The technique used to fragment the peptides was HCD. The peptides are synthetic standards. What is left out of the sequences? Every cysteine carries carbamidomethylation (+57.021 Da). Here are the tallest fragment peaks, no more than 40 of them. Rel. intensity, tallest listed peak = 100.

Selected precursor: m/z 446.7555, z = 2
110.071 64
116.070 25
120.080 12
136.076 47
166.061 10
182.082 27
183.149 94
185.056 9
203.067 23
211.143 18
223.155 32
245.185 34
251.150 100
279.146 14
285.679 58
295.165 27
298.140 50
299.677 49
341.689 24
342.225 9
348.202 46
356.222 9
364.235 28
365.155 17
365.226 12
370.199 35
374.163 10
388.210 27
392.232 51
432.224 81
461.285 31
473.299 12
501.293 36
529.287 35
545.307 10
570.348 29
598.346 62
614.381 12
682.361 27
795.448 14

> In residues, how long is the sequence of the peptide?
Number of residues: 7.

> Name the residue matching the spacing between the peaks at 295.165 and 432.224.
Gap: 137.059 | Match: histidine (H) | Residue mass: 137.059

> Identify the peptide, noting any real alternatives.
PLHIHLY
Conf.: almost certain

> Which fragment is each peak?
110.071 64 imm. H
116.070 25 n/a
120.080 12 n/a
136.076 47 imm. Y
166.061 10 n/a
182.082 27 y1
183.149 94 a2
185.056 9 n/a
203.067 23 n/a
211.143 18 b2
223.155 32 int. LH-CO
245.185 34 n/a
251.150 100 int. LH
279.146 14 n/a
285.679 58 n/a
295.165 27 y2
298.140 50 n/a
299.677 49 b5 2+
341.689 24 y5 2+
342.225 9 n/a
348.202 46 b3
356.222 9 b6 2+
364.235 28 int. LHI
365.155 17 n/a
365.226 12 n/a
370.199 35 n/a
374.163 10 n/a
388.210 27 int. HIH
392.232 51 n/a
432.224 81 y3
461.285 31 b4
473.299 12 n/a
501.293 36 int. LHIH
529.287 35 n/a
545.307 10 y4
570.348 29 a5
598.346 62 b5
614.381 12 n/a
682.361 27 y5
795.448 14 y6

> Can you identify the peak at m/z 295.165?
At m/z 295.165: y2, corresponding to the last 2 residues (LY), charge 1+.

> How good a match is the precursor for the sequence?
The error is -0.3 ppm relative to the theoretical m/z of 446.7556.

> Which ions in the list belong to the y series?
y1, y2, y3, y4, y5 and y6.